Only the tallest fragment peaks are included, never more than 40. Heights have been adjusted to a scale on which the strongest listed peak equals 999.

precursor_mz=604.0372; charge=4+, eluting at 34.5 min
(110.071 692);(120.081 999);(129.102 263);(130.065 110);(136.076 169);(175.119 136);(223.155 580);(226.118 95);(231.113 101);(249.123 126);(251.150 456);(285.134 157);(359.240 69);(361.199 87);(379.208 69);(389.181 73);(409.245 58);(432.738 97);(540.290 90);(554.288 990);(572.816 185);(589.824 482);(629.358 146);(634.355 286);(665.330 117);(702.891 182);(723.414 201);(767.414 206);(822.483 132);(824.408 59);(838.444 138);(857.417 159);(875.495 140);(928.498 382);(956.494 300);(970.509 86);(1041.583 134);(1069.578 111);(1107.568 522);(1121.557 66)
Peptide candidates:
* FHWEQDQIAHMK[Biotin]NYIAR	0.35
Observed mass: 2412.120 Da
Fragment assignments:
(110.071 692) (imm(H));(120.081 999) (imm(F));(129.102 263) (unassigned);(130.065 110) (unassigned);(136.076 169) (imm(Y));(175.119 136) (y1);(223.155 580) (unassigned);(226.118 95) (unassigned);(231.113 101) (unassigned);(249.123 126) (unassigned);(251.150 456) (unassigned);(285.134 157) (b2);(359.240 69) (y3);(361.199 87) (unassigned);(379.208 69) (unassigned);(389.181 73) (unassigned);(409.245 58) (unassigned);(432.738 97) (unassigned);(540.290 90) (unassigned);(554.288 990) (unassigned);(572.816 185) (unassigned);(589.824 482) (unassigned);(629.358 146) (unassigned);(634.355 286) (unassigned);(665.330 117) (y9++);(702.891 182) (unassigned);(723.414 201) (unassigned);(767.414 206) (unassigned);(822.483 132) (unassigned);(824.408 59) (unassigned);(838.444 138) (unassigned);(857.417 159) (unassigned);(875.495 140) (unassigned);(928.498 382) (unassigned);(956.494 300) (unassigned);(970.509 86) (unassigned);(1041.583 134) (unassigned);(1069.578 111) (unassigned);(1107.568 522) (unassigned);(1121.557 66) (y7)

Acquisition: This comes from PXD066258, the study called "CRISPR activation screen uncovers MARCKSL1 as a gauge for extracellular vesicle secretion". Sample organism: Homo sapiens. Cleaved with trypsin. The peptide ions were fragmented by HCD.